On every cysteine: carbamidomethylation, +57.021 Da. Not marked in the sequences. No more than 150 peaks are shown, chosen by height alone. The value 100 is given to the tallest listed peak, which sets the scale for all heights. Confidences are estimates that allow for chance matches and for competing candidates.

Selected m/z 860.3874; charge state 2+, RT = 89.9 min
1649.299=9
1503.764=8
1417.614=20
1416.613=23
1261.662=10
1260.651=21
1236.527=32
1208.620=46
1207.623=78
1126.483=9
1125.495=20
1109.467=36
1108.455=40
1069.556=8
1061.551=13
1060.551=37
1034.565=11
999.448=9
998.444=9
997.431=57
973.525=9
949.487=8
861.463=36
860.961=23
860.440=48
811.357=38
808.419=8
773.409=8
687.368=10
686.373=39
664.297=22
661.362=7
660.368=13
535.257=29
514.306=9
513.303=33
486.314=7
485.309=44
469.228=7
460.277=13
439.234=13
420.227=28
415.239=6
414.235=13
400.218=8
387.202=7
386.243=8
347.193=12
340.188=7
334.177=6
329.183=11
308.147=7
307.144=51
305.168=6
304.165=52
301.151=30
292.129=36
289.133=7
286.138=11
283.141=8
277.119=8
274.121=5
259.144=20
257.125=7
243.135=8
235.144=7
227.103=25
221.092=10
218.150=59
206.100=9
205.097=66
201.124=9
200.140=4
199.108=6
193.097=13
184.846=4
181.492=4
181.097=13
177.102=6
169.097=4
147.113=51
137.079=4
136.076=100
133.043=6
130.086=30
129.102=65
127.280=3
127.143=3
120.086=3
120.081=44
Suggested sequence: FGVYQQGEFEDLCK (near certain, 99%)
Modified residues: only the fixed ones; Formula: C77H110N18O25S; Mass error: -0.5 ppm; Matched intensity: 49%; Cleavages seen: 10 of 13; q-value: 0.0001; Source protein: Threonine--tRNA ligase (thrS, P56071); Observed mass: 1718.760 Da; Order taken from the database: F1-G2, Y4-Q5, G7-E8
Marked peaks:
- imm F, 120.081
- y1-H2O, 129.102
- y1-NH3, 130.086
- imm C(cam), 133.043
- imm Y, 136.076
- imm Y iso1, 137.079
- y1, 147.113
- a2, 177.102
- b2, 205.097
- b2 iso1, 206.100
- internal QQ, 257.125
- internal LC, 274.121
- internal EF, 277.119
- y2-H2O, 289.133
- internal YQ, 292.129
- b3, 304.165
- b3 iso1, 305.168
- y2, 307.144
- y2 iso1, 308.147
- y3, 420.227
- y4, 535.257
- y5, 664.297
- y6, 811.357
- y8, 997.431
- y9-NH3, 1108.455
- y9-NH3 iso1, 1109.467
- y9, 1125.495
- y10-NH3, 1236.527
- y11, 1416.613
- y11 iso1, 1417.614
Probably mixed in: KGDLVFSISSPELEAK [z=2] - y2 218.150, b3 301.151, y3 347.193, b4 414.235, y4 460.277, b5 513.303, b6 660.368, y6 686.373, y7 773.409, y8 860.440, y9 973.525, y10 1060.551, y11 1207.623, b12 1260.651

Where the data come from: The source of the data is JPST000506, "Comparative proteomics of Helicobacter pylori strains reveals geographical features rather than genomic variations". Sample details: organism: Helicobacter pylori. Digested with trypsin.